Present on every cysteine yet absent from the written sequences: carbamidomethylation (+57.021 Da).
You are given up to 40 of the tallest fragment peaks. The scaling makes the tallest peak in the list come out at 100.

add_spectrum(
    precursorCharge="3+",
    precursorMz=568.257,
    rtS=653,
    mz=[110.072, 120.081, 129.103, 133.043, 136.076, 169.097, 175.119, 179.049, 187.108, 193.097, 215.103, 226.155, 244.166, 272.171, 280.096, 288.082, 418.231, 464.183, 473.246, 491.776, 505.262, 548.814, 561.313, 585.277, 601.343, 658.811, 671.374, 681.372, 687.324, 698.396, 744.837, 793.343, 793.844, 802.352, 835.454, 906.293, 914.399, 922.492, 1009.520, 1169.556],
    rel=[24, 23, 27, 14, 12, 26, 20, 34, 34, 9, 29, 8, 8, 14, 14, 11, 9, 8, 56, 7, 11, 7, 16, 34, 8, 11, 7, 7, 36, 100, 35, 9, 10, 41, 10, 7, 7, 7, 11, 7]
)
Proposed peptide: VDDGFCSSHPKPSNR - 99%
Modifications: only the fixed ones
Backbone bonds with an ion: 12 of 14
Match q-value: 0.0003
Protein: A disintegrin and metalloproteinase with thrombospondin motifs 9 (ADAMTS9, Q9P2N4)
Location: 975-989
Taxon: Homo sapiens
Interpreted peaks:
110.072 → imm(H)
120.081 → imm(F)
133.043 → imm(C(cam))
175.119 → y1
187.108 → a2
215.103 → b2
226.155 → int PK
288.082 → int DDG
418.231 → y7++
473.246 → y4
505.262 → y9++
585.277 → y10++
601.343 → y5
658.811 → y11++
681.372 → y6-NH3
687.324 → y12++
698.396 → y6
744.837 → y13++
793.343 → y14-H2O++
793.844 → y14-NH3++
802.352 → y14++
835.454 → y7
922.492 → y8
1009.520 → y9
1169.556 → y10

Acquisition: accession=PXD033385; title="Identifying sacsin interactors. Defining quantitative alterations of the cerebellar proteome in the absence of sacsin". Organisms in this study: Homo sapiens and Mus musculus. Recorded for this sample: strain: SH-SY5Y; material: SH-SY5Y cells differentiated into neurons; genotype: SACS knockout; treatment: anti-sacsin immunoprecipitation; extract: sacsin immunoprecipitation eluate; method: Q Exactive HF. Protease: trypsin. Dissociation method: HCD.